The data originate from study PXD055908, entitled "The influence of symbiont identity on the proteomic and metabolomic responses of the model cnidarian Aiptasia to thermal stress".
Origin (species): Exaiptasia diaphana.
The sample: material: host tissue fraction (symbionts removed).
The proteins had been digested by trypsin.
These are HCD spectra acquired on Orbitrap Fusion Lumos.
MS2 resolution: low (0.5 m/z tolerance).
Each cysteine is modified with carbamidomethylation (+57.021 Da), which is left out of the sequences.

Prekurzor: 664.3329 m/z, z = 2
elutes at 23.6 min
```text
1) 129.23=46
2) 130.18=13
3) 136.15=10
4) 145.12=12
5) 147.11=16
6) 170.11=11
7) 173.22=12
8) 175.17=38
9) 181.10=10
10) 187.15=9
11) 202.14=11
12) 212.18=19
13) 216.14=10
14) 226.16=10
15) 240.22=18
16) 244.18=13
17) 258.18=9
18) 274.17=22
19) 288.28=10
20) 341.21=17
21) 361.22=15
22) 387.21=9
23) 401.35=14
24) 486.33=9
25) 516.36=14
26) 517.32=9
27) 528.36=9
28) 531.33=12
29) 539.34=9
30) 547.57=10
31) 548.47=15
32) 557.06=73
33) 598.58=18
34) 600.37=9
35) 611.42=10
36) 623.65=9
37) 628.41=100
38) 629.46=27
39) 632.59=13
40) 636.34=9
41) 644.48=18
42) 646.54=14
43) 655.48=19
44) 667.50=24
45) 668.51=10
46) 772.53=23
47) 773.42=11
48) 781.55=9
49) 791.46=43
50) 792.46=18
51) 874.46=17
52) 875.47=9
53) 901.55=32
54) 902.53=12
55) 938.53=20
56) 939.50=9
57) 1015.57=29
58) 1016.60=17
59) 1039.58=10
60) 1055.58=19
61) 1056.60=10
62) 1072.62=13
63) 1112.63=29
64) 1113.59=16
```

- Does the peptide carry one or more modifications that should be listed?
  No reportable modification.

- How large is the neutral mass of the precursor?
  1326.651 Da, from (m/z − 1.00728) × 2.

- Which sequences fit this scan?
  GGTPNEQQDLIR
Estimated confidence: 0.99
Other contenders: none close

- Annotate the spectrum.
  y1+ 175.17, b3+ 216.14, y2+ 288.28, y3+ 401.35, y4+ 516.36, b6-NH3+ 539.34, y9++ 557.06, y5+ 644.48, p-H2O++ 655.48, y6+ 772.53, y6+ isotope 773.42, y7+ 901.55, y7+ isotope 902.53, y8+ 1015.57, y8+ isotope 1016.60, y9+ 1112.63, y9+ isotope 1113.59

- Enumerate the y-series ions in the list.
  y1, y2, y3, y4, y5, y6, y7, y8 and y9.

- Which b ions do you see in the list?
  b3.